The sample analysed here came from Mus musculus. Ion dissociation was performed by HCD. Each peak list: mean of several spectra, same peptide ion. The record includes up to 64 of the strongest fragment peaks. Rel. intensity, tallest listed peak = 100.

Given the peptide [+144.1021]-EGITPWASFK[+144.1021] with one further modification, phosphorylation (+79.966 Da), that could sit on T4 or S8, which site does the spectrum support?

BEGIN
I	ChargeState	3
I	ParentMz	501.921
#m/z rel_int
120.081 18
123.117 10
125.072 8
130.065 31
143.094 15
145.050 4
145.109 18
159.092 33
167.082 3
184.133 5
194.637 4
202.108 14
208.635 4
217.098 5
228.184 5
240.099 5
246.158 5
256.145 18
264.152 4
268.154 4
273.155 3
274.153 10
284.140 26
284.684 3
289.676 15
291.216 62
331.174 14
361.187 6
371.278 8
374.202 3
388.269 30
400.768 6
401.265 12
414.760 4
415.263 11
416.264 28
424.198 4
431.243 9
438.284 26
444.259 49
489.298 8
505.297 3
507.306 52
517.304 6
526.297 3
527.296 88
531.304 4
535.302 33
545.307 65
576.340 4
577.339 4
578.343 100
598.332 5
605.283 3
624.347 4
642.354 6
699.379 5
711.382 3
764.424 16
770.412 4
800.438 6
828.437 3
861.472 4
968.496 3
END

Assigned site S8: [+144.1021]-EGITPWAS[+79.9663]FK[+144.1021]. Supporting ion data: b4 at 545.307, y3 at 605.283 and b5 at 642.354. Fit: S8, not T4.

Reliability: 99%
Peaks accounted for:
291.216,y1
438.284,y2
605.283,y3
274.153,b1
331.174,b2
444.259,b3
545.307,b4
642.354,b5
828.437,b6
507.306,y3-H3PO4
578.343,y4-H3PO4
289.676,y4-H3PO4^2
764.424,y5-H3PO4
861.472,y6-H3PO4
431.243,y6-H3PO4^2
527.296,b4-H2O
624.347,b5-H2O
968.496,b8-H3PO4
246.158,a1
416.264,a3
517.304,a4
800.438,a6
256.145,int(PW-CO)
284.140,int(PW)
120.081,imm(F)
159.092,imm(W)
145.109,tag ion